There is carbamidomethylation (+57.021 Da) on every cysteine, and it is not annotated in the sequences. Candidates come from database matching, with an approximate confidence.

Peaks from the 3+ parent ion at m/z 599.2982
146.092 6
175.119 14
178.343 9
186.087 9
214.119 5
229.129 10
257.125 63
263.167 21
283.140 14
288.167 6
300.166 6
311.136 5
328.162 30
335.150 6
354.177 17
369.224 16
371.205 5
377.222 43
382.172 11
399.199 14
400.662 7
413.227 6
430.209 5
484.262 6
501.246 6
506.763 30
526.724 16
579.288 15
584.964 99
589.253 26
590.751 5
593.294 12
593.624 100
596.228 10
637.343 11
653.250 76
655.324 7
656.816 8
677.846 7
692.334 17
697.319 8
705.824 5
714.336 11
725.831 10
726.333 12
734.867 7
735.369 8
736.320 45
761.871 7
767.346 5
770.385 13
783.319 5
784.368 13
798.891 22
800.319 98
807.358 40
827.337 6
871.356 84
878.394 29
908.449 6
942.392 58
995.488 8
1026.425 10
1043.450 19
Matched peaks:
- 175.119: y1 +R
- 369.224: y3 +PP
- 263.167: y4++ +R
- 377.222: y6++ +VE
- 506.763: y9++ +SGD
- 656.816: y12++ +NGE
- 692.334: y13++ +A
- 770.385: y15++ +GV
- 798.891: y16++ +G
- 413.227: b4
- 484.262: b5 +A
- 655.324: b7 +NG
- 784.368: b8 +E
- 1043.450: b11 +SGD
- 714.336: b14++ +VER
- 637.343: y5-NH3
- 995.488: y9-NH3
- 761.871: y15-NH3++
- 767.346: b8-NH3
- 1026.425: b11-NH3
- 705.824: b14-NH3++
- 593.294: parent-H2O+++
- 593.624: parent-NH3+++
- 214.119: internal GGV
Peptide call: [Carbamyl]-RGGVANGESGDVERPPR (prob. 0.75)

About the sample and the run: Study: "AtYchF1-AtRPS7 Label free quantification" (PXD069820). Source species: Arabidopsis thaliana. Experimental condition: material: whole seedlings; time: 11 days old. Digestion enzyme: trypsin. Spectra were acquired by HCD fragmentation; the instrument was Orbitrap Fusion Lumos.